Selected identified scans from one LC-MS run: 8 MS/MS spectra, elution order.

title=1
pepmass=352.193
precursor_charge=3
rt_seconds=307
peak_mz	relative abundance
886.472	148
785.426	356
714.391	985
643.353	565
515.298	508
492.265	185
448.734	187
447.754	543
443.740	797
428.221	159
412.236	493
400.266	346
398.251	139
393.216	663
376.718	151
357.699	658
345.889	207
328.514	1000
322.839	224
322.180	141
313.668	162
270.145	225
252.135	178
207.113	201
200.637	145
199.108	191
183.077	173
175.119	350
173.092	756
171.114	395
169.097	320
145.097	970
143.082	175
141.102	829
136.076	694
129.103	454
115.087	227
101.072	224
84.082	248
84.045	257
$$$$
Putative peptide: APTAAQDRPK - 99%
PTMs: none
Cleavages seen: 7 of 9
Neutral mass: 1053.557 Da
Annotated peaks:
y3 400.266
y3(2+) 200.637
y4 515.298
y5 643.353
y5(2+) 322.180
y6 714.391
y6(2+) 357.699
y7 785.426
y7(2+) 393.216
y8 886.472
y8(2+) 443.740
y9(2+) 492.265
y9(3+) 328.514
b2 169.097
b3 270.145
y1-H2O 129.103
y5-NH3(2+) 313.668
b3-H2O 252.135
a2 141.102
internal AA-CO 115.087
internal AA 143.082
internal TA-CO 145.097
internal PT-CO 171.114
internal TA 173.092
internal PT 199.108
imm Q-NH3 84.045
imm K-NH3 84.082
imm Q 101.072

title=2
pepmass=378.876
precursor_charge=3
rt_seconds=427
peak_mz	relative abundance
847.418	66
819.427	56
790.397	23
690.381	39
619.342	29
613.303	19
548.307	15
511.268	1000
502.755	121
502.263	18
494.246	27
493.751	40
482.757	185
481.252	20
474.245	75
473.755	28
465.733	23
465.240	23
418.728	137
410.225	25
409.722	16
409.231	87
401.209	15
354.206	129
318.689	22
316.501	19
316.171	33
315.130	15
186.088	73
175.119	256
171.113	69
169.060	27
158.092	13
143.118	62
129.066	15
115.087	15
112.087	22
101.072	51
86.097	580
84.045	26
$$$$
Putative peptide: LGQEAARPHR - 99%
PTMs: none
Cleavages seen: 7 of 9
Neutral mass: 1133.606 Da
Annotated peaks:
y1 175.119
y3 409.231
y5(2+) 318.689
y6(2+) 354.206
y7(2+) 418.728
y8(2+) 482.757
y9(2+) 511.268
b2 171.113
y1-NH3 158.092
y4-NH3 548.307
y5-NH3 619.342
y6-NH3 690.381
y7-NH3 819.427
y7-H2O(2+) 409.722
y8-H2O(2+) 473.755
y8-NH3(2+) 474.245
y9-H2O(2+) 502.263
y9-NH3(2+) 502.755
a2 143.118
internal GQ 186.088
internal GQE 315.130
imm E-H2O 84.045
imm L/I 86.097
imm Q 101.072
imm R-NH3 112.087

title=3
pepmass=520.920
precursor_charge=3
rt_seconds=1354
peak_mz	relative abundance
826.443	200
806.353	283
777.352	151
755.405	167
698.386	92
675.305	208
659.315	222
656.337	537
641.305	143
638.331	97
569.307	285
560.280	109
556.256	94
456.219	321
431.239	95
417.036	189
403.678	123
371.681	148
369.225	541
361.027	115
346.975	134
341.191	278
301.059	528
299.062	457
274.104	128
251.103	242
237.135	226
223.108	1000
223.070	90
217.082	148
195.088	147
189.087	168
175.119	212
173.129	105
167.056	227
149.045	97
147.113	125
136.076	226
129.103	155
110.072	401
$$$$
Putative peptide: SYVHTAM(ox)VSLDGHK - 99%
PTMs: oxidation on M7
Cleavages seen: 8 of 13
Neutral mass: 1559.738 Da
Annotated peaks:
y1 147.113
y3 341.191
y4 456.219
y5 569.307
y6 656.337
y7 755.405
b2 251.103
b6 659.315
b7 806.353
b7(2+) 403.678
y1-H2O 129.103
y6-H2O 638.331
b6-H2O 641.305
a2 223.108
internal GH 195.088
internal VH 237.135
imm H 110.072
imm Y 136.076

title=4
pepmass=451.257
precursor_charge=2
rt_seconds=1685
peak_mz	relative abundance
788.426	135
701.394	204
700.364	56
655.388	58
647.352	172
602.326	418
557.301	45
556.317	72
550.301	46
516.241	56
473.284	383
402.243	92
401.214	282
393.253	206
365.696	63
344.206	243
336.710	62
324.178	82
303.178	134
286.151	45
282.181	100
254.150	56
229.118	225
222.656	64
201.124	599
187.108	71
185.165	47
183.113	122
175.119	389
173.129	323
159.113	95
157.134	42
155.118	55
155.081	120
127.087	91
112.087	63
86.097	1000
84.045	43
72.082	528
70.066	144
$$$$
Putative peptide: LSVEAVGAR - 99%
PTMs: none
Cleavages seen: 7 of 8
Neutral mass: 900.499 Da
Annotated peaks:
y1 175.119
y3 303.178
y4 402.243
y5 473.284
y6 602.326
y7 701.394
y8 788.426
b2 201.124
y3-NH3 286.151
b2-H2O 183.113
b3-H2O 282.181
a2 173.129
internal SV-CO 159.113
internal SV 187.108
internal VE 229.118
imm V 72.082
imm E-H2O 84.045
imm L/I 86.097
imm R-NH3 112.087

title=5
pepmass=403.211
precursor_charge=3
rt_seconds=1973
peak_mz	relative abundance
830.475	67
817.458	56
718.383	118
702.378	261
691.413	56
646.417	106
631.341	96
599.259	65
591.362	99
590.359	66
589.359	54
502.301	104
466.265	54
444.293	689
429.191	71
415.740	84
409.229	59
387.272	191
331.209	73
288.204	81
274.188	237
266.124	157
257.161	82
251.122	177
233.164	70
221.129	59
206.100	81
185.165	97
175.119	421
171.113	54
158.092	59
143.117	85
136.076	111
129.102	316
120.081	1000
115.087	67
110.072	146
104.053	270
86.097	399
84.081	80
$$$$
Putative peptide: GAHYSTFGLVR - 99%
PTMs: none
Cleavages seen: 7 of 10
Neutral mass: 1206.611 Da
Annotated peaks:
y1 175.119
y2 274.188
y3 387.272
y4 444.293
y5 591.362
b3 266.124
b4 429.191
y1-NH3 158.092
y2-NH3 257.161
b6-H2O 599.259
internal GL-CO 143.117
internal GL 171.113
imm L/I 86.097
imm H 110.072
imm F 120.081
imm Y 136.076
Another precursor seems to contribute: MFTKAEDVLR (3+), giving y2 288.204, y4 502.301, y5 631.341, y6 702.378, y7 830.475

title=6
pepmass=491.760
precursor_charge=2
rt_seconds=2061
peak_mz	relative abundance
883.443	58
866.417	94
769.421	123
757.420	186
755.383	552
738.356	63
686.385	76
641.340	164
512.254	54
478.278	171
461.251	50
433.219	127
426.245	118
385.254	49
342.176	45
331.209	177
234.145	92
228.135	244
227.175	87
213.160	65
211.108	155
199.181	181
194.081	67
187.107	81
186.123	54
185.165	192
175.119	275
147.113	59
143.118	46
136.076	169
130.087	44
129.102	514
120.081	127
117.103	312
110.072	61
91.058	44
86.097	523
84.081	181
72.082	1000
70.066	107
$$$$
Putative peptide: VQNYFGVR - 99%
PTMs: none
Cleavages seen: 6 of 7
Neutral mass: 981.505 Da
Annotated peaks:
y1 175.119
y3 331.209
y4 478.278
y5 641.340
y6 755.383
y7 883.443
b2 228.135
b3 342.176
y4-NH3 461.251
y6-NH3 738.356
y7-NH3 866.417
b2-NH3 211.108
imm V 72.082
imm F 120.081
imm Y 136.076

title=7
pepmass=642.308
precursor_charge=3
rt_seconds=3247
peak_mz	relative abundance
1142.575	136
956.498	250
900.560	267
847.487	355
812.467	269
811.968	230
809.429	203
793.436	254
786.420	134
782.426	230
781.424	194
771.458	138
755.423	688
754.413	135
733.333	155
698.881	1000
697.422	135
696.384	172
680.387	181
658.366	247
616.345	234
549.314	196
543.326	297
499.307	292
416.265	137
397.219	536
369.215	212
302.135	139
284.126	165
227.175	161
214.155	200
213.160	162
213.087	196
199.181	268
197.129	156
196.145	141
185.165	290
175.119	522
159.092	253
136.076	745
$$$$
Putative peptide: QIYAC(cam)FWFEHGPTLR - 90%
PTMs: carbamidomethylation on C5
Cleavages seen: 6 of 14
Neutral mass: 1923.902 Da
Annotated peaks:
y1 175.119
y5 543.326
y6 680.387
y7 809.429
y8 956.498
y9 1142.575
a2 214.155
internal GPTL 369.215
imm Y 136.076
imm W 159.092

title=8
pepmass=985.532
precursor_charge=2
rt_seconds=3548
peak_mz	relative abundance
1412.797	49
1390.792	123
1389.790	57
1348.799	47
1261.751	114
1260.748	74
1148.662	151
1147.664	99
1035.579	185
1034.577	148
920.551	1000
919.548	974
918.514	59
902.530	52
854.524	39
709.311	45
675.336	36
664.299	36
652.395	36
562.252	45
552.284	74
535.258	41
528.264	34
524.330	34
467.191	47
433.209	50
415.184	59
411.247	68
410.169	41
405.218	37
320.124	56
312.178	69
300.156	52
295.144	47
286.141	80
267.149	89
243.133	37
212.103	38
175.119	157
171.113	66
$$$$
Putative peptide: FFDGLELLDPGLQIVHR with an M+1 precursor - 90%
PTMs: none
Cleavages seen: 13 of 16
Neutral mass: 1969.049 Da (M+1 peak)
Annotated peaks:
y1 175.119
y2 312.178
y3 411.247
y4 524.330
y5 652.395
y8 919.548
y9 1034.577
y10 1147.664
y11 1260.748
y12 1389.790
b2 295.144
b3 410.169
b4 467.191
b6 709.311
y8-NH3 902.530
a2 267.149
internal GL 171.113
internal LE 243.133
internal DGL 286.141
internal GLE 300.156
internal FDG 320.124
internal DGLE 415.184
internal FDGL 433.209
y8 iso1 920.551
y9 iso1 1035.579
y10 iso1 1148.662
y11 iso1 1261.751
y12 iso1 1390.792

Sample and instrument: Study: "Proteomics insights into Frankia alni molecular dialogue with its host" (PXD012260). Sample organism: Frankia alni ACN14a. Sample details: strain: ACN14a. Digested with trypsin. MS/MS acquired on Q Exactive.